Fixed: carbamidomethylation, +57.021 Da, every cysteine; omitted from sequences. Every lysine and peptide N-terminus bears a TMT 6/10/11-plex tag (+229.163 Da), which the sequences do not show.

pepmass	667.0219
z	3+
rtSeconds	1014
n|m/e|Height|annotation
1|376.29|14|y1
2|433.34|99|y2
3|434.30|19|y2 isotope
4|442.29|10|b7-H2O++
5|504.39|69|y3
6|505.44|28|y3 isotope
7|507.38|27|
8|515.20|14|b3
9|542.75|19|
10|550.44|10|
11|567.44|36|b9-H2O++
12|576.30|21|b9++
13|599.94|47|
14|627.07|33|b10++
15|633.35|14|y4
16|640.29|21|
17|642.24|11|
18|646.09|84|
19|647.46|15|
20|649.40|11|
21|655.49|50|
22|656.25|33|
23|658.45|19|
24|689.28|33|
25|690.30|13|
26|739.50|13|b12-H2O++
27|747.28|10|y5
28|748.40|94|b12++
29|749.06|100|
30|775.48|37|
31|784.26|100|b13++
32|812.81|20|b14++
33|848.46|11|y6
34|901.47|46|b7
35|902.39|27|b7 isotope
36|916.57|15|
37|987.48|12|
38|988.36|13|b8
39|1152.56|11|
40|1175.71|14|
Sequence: DAVN(+0.98)GTISYTNEAGK [0.90]
Calculated monoisotopic mass: 1998.0311 Da | Error: +6.4 ppm | Cleavages seen: 9 of 14 | Source protein: Malate synthase A (aceB, P08997) | Species: Escherichia coli | Stretches of unproven order: D1-V3, N4-I7

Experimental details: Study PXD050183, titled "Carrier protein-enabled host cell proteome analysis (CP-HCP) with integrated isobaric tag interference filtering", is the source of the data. Derived from Escherichia coli. Sample details: strain: DH5-alpha; material: cell lysate digest; medium: LB broth. Enzyme used for proteolysis: trypsin. Instrument = Orbitrap Fusion; fragmentation = CID. MS2 resolution: low (0.5 m/z tolerance).